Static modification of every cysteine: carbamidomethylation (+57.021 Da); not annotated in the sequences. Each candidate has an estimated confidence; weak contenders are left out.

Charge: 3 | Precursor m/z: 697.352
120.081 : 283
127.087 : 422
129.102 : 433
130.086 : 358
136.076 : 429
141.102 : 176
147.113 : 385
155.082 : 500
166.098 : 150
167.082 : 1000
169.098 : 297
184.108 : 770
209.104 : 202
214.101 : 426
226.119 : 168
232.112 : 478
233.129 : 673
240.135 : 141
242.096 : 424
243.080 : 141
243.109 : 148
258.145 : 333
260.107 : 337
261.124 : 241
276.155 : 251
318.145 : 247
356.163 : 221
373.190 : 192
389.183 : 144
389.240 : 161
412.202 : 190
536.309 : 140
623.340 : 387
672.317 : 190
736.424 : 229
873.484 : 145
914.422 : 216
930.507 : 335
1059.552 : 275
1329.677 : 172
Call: QMLGPYAGNVEGHLSFLEK
Chance of being right: 99%
Also possible: -
Mods: none
Precursor neutral mass: 2089.034 Da
Annotation: 233.129 int(PY-28); 155.082 int(GP); 232.112 a2; 129.102 y1-18; 136.076 imm. Y; 242.096 b2-18; 127.087 int(GP-28); 623.340 y5; 147.113 y1; 130.086 y1-17; 260.107 b2; 930.507 y8; 258.145 y2-18; 120.081 imm. F; 1059.552 y9; 276.155 y2; 318.145 int(GPY); 261.124 int(PY); 736.424 y6; 356.163 b3-17; 914.422 b9-18; 373.190 b3; 412.202 b4-18; 672.317 b6-18; 1329.677 y12; 389.240 y3; 243.109 int(AGN); 873.484 y7; 389.183 int(GPYA); 243.080 b2-17; 536.309 y4

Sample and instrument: The peptides result from digestion with trypsin. Precursors were fragmented using HCD; instrument: Q Exactive.